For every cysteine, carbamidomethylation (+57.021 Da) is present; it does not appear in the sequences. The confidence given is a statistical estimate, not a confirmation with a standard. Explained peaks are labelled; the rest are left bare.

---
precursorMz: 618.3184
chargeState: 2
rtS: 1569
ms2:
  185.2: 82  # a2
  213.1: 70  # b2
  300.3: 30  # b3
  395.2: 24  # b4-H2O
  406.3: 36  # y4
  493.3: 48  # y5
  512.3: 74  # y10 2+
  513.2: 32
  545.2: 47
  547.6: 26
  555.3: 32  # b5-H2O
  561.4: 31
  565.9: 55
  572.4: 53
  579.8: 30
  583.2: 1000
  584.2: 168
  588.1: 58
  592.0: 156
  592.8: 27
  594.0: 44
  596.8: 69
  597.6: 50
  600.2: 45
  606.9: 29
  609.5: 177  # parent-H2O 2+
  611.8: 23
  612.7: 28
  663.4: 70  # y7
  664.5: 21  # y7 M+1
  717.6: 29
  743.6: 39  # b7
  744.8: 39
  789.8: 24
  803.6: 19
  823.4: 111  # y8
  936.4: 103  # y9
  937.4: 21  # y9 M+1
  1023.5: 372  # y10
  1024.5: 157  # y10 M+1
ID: VISICGISDSGK
Estimated probability: 0.99
Mods: only the fixed ones; Theoretical neutral mass: 1234.6227 Da; Matched intensity: 41%; Backbone bonds with an ion: 6 of 11; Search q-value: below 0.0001; Observed mass: 1234.622 Da; Order not fixed by the main ion series: V1-I2, G6-I7, D9-K12

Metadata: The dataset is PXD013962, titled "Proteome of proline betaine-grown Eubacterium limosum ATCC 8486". The sample originates from Eubacterium limosum. Recorded for this sample: strain: ATCC 8486; material: cells; medium: defined medium with 50 mM proline betaine; treatment: growth substrate proline betaine. The protease used was trypsin. The peptides were measured on Orbitrap Fusion. Expect fragment mass errors of up to 0.5 m/z.